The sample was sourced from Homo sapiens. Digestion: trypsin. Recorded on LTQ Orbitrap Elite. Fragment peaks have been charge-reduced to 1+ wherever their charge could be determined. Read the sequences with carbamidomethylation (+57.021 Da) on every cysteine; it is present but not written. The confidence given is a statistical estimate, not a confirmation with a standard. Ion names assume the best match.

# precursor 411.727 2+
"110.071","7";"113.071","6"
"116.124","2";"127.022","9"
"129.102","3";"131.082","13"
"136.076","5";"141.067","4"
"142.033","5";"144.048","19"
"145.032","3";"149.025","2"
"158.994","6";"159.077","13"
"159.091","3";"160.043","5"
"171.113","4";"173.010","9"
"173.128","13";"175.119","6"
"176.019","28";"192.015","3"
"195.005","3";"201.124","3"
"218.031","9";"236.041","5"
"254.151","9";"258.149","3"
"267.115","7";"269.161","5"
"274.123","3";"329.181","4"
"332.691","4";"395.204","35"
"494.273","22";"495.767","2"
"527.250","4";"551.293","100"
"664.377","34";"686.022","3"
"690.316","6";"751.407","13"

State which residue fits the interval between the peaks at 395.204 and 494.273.
gap=99.069; residue=valine (V); residue mass=99.068

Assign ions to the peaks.
y1+ 175.119 | y3+ 395.204 | y4+ 494.273 | y5+ 551.293 | y6+ 664.377 | y6++ 332.691 | y7+ 751.407 | b2+ 159.077 | b4+ 329.181 | b2-H2O+ 141.067 | b3-H2O+ 254.151 | a2+ 131.082 | internal LG 171.113 | internal SL-CO 173.128 | internal SL 201.124 | imm(Y) 136.076

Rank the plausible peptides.
ASLGVGYR 0.99

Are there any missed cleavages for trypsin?
No site was missed.

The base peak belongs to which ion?
m/z 551.293 is due to y5+, that is, the last 5 residues (GVGYR), charge 1+.

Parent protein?
RNA-binding protein 14 (RBM14, Q96PK6), residues 255 to 262.